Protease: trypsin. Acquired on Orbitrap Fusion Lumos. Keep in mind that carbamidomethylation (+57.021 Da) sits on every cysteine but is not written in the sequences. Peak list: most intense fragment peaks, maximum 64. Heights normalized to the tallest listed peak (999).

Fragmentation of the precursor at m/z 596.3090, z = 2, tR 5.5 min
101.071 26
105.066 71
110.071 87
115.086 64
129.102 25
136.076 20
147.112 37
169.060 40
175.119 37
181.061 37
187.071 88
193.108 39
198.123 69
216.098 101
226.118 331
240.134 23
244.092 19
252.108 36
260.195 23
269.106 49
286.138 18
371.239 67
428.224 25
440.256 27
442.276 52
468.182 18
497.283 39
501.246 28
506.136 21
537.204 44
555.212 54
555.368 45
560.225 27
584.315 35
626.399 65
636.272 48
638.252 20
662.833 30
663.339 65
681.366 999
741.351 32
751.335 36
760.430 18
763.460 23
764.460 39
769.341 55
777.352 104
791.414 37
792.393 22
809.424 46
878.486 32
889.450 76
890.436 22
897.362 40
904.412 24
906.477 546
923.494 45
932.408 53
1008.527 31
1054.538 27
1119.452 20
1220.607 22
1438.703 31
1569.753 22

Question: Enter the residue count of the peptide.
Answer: 12 amino acid residues.

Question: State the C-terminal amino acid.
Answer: R, arginine.

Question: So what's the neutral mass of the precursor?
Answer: M = (m/z − 1.00728) × 2 = 1190.603 Da.

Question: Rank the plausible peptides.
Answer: EGVPQPSGPPAR, probability 99%

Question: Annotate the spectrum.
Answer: 101.07 imm Q, 169.06 b2-18, 175.12 y1, 187.07 b2, 198.12 internal PQ-28, 226.12 internal PQ, 286.14 b3, 440.26 y4, 497.28 y5, 584.32 y6, 681.37 y7, 791.41 y8-18, 792.39 y8-17, 809.42 y8, 889.45 y9-17, 906.48 y9

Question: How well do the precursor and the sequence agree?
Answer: With a calculated m/z of 596.3095, the error comes to -0.8 ppm.

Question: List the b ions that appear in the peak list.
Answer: b2 and b3.